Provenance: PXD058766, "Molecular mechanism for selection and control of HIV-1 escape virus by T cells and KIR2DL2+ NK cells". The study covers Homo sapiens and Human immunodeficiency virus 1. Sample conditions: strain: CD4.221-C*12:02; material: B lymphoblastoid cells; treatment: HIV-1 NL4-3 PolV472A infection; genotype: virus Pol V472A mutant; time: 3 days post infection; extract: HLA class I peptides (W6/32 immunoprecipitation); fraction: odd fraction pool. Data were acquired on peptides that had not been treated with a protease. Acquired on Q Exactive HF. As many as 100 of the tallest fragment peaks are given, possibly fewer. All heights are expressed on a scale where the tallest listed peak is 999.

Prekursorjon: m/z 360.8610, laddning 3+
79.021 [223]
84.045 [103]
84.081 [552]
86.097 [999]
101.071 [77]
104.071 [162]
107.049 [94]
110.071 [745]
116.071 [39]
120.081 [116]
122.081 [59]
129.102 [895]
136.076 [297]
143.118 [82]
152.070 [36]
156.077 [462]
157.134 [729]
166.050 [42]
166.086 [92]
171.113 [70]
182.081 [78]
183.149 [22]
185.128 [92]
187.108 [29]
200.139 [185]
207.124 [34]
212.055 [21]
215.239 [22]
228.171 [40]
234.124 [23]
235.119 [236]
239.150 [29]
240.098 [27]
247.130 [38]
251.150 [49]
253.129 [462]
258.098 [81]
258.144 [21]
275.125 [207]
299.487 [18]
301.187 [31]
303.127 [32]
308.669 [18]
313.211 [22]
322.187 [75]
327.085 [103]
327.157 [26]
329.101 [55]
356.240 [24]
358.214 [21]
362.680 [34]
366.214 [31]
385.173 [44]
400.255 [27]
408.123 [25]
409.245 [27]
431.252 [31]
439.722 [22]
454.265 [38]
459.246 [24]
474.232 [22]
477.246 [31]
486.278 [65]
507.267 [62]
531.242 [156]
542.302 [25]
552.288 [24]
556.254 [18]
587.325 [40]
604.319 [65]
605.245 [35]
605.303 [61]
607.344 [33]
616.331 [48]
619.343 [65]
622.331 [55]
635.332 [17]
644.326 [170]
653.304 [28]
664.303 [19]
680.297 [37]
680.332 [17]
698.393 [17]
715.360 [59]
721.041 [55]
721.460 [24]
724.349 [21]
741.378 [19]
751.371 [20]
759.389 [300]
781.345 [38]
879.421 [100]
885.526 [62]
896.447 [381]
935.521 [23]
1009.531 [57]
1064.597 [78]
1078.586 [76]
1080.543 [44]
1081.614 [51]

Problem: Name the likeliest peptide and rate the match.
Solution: AIHHQQLPH - confident

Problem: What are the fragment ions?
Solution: immonium Q-NH3 = 84.045, immonium L/I = 86.097, immonium Q = 101.071, immonium H = 110.071, y1+ = 156.077, a2+ = 157.134, b2+ = 185.128, y2-H2O+ = 235.119, int HH-CO = 247.130, int IH = 251.150, y2+ = 253.129, int HH = 275.125, y7+++ = 299.487, b3+ = 322.187, y3+ = 366.214, a4+ = 431.252, b4+ = 459.246, y4-NH3+ = 477.246, int HQQL = 507.267, int HHQQ = 531.242, y5-NH3+ = 605.303, y5+ = 622.331, b6+ = 715.360, y6+ = 759.389, y7-NH3+ = 879.421, y7+ = 896.447, y8+ = 1009.531